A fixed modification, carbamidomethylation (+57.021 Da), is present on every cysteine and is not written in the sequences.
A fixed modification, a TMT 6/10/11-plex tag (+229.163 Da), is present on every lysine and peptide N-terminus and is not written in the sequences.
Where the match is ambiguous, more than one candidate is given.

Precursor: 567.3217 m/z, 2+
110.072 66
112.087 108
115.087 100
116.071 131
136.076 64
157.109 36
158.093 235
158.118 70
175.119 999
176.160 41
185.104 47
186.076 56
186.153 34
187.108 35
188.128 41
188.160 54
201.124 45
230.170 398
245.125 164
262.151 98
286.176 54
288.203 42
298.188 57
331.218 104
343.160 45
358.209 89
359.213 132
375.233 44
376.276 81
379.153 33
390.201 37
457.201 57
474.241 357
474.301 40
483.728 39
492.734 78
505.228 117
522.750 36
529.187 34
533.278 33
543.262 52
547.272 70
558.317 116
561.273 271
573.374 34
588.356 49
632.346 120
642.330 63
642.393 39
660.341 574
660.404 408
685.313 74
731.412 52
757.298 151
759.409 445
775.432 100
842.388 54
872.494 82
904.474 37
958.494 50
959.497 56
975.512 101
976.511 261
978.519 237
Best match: EDSVVLSR (very high, 99%)
Molecular formula: C45[13C]4H85N12[15N]O17; Theoretical neutral mass: 1132.6291 Da; Bonds covered: 7 of 7; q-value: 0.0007; Taxon: Mus musculus; Measured neutral mass: 1132.629 Da; Stretches of unproven order: none
Labelled peaks:
y1: 175.119
b4: 660.341
b5: 759.409
y6: 660.404
whole tag: 230.170
b2: 474.241
b3: 561.273
y1-NH3: 158.093
y2-NH3: 245.125
b1: 359.213
a4: 632.346
parent-H2O++: 558.317
Imm-R-NH3: 112.087
a1: 331.218
y7: 775.432
y2: 262.151
y3-NH3: 358.209
b6: 872.494
b4-H2O: 642.330
internal SVV: 286.176
a5: 731.412
b3-H2O: 543.262
internal LS: 201.124
y3: 375.233
y4: 474.301
y6-H2O: 642.393
y1-H2O: 157.109
internal SV: 187.108
y5: 573.374
a3: 533.278

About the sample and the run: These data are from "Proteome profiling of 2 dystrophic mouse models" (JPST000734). Material from Mus musculus was analysed. The sample: strain: C57BL/6 background; material: tibialis anterior muscle; health: mixed: healthy and Duchenne muscular dystrophy models; time: 16 weeks of age; multiplexed genotypes: wild type, mdx, mdx52 (3 mice each); fraction: IEF fraction 30. Protein cleavage by trypsin. Fragment spectra were generated by HCD and measured on Q Exactive.